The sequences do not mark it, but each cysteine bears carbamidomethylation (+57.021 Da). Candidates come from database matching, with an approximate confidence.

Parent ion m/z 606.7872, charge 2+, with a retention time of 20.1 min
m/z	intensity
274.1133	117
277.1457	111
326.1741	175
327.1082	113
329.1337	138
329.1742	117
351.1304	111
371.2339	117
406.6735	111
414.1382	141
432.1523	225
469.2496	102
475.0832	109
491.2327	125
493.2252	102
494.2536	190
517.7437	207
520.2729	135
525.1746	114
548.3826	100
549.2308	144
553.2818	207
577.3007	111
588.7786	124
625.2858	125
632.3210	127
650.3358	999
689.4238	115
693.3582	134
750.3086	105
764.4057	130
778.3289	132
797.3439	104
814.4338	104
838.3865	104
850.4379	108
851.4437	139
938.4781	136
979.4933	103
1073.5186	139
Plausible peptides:
- [Carbamyl]-MTSSLPHSPGR, 0.85
Mods: carbamylation on the N-terminus
Calculated monoisotopic mass: 1211.5717 Da
Intensity explained: 33%
Measured neutral mass: 1211.560 Da
Residues whose order the peaks leave open: M1-T2, S4-L5, H7-P9, G10-R11
Peaks accounted for:
277.1457: y5++
432.1523: b4-H2O
469.2496: y9++
491.2327: b9++
553.2818: y5
632.3210: y6-H2O
650.3358: y6
850.4379: y8

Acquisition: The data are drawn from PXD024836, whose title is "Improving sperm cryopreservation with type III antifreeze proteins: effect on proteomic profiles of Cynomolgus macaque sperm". The sample: organism: Macaca fascicularis; material: sperm. The digesting enzyme was trypsin. The instrument was timsTOF Pro.